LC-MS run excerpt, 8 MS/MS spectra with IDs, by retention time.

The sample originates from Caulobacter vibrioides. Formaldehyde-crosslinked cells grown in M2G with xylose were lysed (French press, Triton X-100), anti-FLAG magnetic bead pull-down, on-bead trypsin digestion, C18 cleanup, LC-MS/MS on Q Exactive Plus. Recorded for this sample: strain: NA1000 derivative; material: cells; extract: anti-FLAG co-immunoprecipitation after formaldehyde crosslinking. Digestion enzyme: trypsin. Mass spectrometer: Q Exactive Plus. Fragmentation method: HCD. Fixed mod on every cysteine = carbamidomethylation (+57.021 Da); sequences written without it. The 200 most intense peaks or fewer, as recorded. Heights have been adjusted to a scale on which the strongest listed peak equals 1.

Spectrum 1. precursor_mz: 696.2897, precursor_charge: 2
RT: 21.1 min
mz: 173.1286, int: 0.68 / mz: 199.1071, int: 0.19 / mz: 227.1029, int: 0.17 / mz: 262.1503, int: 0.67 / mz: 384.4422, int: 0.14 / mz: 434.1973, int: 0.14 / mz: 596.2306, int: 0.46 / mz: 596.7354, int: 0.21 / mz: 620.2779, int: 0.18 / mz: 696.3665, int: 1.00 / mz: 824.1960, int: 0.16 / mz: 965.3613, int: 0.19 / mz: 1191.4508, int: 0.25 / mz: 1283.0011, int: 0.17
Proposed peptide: TVPEDDDWGDSR (0.90)
Calculated monoisotopic mass: 1390.5637 Da; Intensity explained: 68%; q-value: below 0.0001; Precursor neutral mass: 1390.565 Da; Order not fixed by the main ion series: T1-V2, P3-E4, G9-D10, S11-R12
Ions assigned:
y2: 262.15
y4: 434.20
y5: 620.28
y8: 965.36
y10: 1191.45
y10²⁺: 596.23
a2: 173.13
int PE-CO: 199.11
int PE: 227.10
y10²⁺+i: 596.74

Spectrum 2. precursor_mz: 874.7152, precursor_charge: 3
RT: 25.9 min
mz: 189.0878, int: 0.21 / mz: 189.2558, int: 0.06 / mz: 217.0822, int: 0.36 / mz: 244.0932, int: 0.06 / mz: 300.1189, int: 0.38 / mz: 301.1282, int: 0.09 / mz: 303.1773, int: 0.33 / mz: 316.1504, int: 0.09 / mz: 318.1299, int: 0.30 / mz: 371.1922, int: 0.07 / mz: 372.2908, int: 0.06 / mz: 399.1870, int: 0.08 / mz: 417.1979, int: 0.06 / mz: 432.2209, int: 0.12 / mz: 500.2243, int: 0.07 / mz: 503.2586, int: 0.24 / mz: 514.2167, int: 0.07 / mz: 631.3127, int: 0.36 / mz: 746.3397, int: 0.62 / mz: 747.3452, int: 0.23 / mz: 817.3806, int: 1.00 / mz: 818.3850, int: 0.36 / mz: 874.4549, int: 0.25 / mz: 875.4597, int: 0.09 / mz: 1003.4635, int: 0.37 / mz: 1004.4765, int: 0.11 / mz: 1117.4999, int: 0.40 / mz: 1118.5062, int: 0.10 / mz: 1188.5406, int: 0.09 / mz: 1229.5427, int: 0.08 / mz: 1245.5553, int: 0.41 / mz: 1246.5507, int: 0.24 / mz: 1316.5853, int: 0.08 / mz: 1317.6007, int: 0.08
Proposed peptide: SETVDTSGQASDQAGANWADQAEQR (0.99)
Calculated monoisotopic mass: 2621.1226 Da; Intensity explained: 89%; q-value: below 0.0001; Precursor neutral mass: 2621.124 Da; Order not fixed by the main ion series: S1-E2, D5-Q13, Q24-R25
Ions assigned:
y2: 303.18
y3: 432.22
y4: 503.26
y5: 631.31
y6: 746.34
y7: 817.38
y8: 1003.46
y9: 1117.50
y10: 1188.54
y11: 1245.56
y12: 1316.59
b2: 217.08
b3: 318.13
b4: 417.20
b3-H2O: 300.12
b4-H2O: 399.19
b5-H2O: 514.22
a2: 189.09
int DQ: 244.09
int NW: 301.13
int TVD: 316.15
y6+i: 747.35
y7+i: 818.39
y9+i: 1118.51
y11+i: 1246.55

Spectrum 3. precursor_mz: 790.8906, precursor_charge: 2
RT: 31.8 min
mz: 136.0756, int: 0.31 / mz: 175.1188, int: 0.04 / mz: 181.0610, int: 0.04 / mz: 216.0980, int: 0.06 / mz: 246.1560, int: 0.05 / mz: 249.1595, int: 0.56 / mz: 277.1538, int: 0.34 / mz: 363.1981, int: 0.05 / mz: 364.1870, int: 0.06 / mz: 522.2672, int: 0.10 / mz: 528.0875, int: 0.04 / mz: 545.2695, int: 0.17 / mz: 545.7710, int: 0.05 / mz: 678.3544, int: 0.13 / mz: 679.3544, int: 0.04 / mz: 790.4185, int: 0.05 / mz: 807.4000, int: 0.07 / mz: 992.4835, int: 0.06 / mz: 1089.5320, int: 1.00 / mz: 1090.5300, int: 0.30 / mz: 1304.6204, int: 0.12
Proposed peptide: YLSQPGQEGVFEAR (0.99)
Calculated monoisotopic mass: 1579.7631 Da; Intensity explained: 95%; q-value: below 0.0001; Precursor neutral mass: 1579.767 Da; Order not fixed by the main ion series: Y1-L2, G6-Q7, G9-V10, F11-E12
Ions assigned:
y1: 175.12
y2: 246.16
y4: 522.27
y6: 678.35
y7: 807.40
y9: 992.48
y10: 1089.53
y10²⁺: 545.27
y12: 1304.62
b2: 277.15
b3: 364.19
a2: 249.16
int SQ: 216.10
Imm-Y: 136.08
y10²⁺+i: 545.77
y6+i: 679.35
y10+i: 1090.53

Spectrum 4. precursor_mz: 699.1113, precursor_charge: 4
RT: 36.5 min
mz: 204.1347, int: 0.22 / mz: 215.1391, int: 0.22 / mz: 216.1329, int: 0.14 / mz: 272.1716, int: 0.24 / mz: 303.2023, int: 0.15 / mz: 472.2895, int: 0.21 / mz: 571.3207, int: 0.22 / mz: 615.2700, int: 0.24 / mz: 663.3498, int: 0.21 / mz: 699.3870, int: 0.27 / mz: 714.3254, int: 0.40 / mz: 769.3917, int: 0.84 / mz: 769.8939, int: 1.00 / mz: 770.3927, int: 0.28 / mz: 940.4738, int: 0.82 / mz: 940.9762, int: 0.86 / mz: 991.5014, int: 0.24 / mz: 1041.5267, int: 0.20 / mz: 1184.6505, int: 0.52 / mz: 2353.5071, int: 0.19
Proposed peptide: KDGAENVVIDSKPDVFNHNLETVPR (0.90)
Calculated monoisotopic mass: 2792.4093 Da; Intensity explained: 45%; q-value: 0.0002; Precursor neutral mass: 2792.416 Da; Order not fixed by the main ion series: K1-N6, V7-D10, S11-K12, P13-D14, V15-E21, T22-V23, P24-R25
Ions assigned:
y2: 272.17
y4: 472.29
y11²⁺: 663.35
y13²⁺: 769.39
b6: 615.27
b10: 1041.53
a2: 216.13
y13²⁺+i: 769.89
y13²⁺+2i: 770.39

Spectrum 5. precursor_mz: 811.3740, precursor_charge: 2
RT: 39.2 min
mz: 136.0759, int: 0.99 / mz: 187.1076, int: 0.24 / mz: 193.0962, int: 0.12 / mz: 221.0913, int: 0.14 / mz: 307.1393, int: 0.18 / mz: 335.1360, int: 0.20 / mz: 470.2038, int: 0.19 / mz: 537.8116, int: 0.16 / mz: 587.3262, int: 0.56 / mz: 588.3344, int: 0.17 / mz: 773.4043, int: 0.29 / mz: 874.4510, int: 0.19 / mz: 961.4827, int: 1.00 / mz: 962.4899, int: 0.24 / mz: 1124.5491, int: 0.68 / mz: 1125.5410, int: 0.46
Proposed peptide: YGGGYYSTWGGQLGR (0.99)
Calculated monoisotopic mass: 1620.7321 Da; Intensity explained: 82%; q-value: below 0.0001; Precursor neutral mass: 1620.733 Da; Order not fixed by the main ion series: Y1-G2, G10-R15
Ions assigned:
y6: 587.33
y7: 773.40
y8: 874.45
y9: 961.48
y10: 1124.55
b2: 221.09
b4: 335.14
a2: 193.10
a4: 307.14
Imm-Y: 136.08
y6+i: 588.33
y9+i: 962.49

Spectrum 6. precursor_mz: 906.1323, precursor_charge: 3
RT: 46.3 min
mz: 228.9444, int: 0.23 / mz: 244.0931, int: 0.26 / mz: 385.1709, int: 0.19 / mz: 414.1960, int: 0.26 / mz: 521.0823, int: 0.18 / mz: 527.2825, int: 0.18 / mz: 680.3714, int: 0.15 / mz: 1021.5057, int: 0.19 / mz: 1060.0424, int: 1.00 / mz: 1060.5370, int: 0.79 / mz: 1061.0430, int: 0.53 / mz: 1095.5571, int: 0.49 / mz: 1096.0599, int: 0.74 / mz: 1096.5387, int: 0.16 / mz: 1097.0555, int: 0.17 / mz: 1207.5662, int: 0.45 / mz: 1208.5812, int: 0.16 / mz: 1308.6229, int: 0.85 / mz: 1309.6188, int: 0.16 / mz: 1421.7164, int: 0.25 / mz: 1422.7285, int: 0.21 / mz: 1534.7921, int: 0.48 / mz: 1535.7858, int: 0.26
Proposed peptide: LADQVAPSEASILITGESGSGKEVMAR (0.90)
Calculated monoisotopic mass: 2715.3749 Da; Intensity explained: 87%; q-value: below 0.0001; Precursor neutral mass: 2715.375 Da; Order not fixed by the main ion series: L1-V5, P7-I12, G16-E17, S18-R27
Ions assigned:
y10: 1021.51
y12: 1207.57
y13: 1308.62
y14: 1421.72
y15: 1534.79
y21²⁺: 1060.04
y22²⁺: 1095.56
b5: 527.28
int DQ: 244.09
int APSE: 385.17
int ADQV: 414.20
y21²⁺+i: 1060.54
y21²⁺+2i: 1061.04
y22²⁺+i: 1096.06
y13+i: 1309.62
y14+i: 1422.73
y15+i: 1535.79

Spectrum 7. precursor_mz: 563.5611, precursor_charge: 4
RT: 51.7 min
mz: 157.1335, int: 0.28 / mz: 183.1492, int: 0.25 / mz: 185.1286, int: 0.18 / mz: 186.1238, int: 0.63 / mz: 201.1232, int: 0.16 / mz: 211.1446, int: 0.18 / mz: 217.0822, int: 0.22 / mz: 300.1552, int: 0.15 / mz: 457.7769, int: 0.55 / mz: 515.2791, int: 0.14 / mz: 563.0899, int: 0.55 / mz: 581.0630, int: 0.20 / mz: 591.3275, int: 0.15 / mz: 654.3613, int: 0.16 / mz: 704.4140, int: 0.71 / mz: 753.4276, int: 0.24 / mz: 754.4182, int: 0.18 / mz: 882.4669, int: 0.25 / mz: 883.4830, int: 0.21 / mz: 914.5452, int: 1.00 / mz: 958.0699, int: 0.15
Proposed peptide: LADILKDTGLSEIEVEHAGLK (0.90)
Calculated monoisotopic mass: 2250.2107 Da; Intensity explained: 19%; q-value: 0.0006; Precursor neutral mass: 2250.215 Da; Order not fixed by the main ion series: L1-A2, I4-I13, E16-K21
Ions assigned:
y6: 654.36
y7: 753.43
y8: 882.47
b2: 185.13
b3: 300.16
a2: 157.13

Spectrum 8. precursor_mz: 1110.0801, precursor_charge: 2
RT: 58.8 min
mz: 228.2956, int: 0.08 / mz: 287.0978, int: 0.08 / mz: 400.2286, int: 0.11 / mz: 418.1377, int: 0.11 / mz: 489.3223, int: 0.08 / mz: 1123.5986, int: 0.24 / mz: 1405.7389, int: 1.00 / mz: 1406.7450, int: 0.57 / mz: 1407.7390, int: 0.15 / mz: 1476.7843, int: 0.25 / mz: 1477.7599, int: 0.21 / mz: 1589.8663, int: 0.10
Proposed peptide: NGDMVLLAPGQPGIIDEVPAGR (0.90)
Calculated monoisotopic mass: 2218.1416 Da; Intensity explained: 88%; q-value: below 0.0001; Precursor neutral mass: 2218.146 Da; Order not fixed by the main ion series: N1-D3, V5-L6, L7-A8, P9-Q11, P12-I15, D16-V18, P19-R22
Ions assigned:
y4: 400.23
y11: 1123.60
y14: 1405.74
y16: 1589.87
b3: 287.10
b4: 418.14
b15: 1476.78
y14+i: 1406.75
y14+2i: 1407.74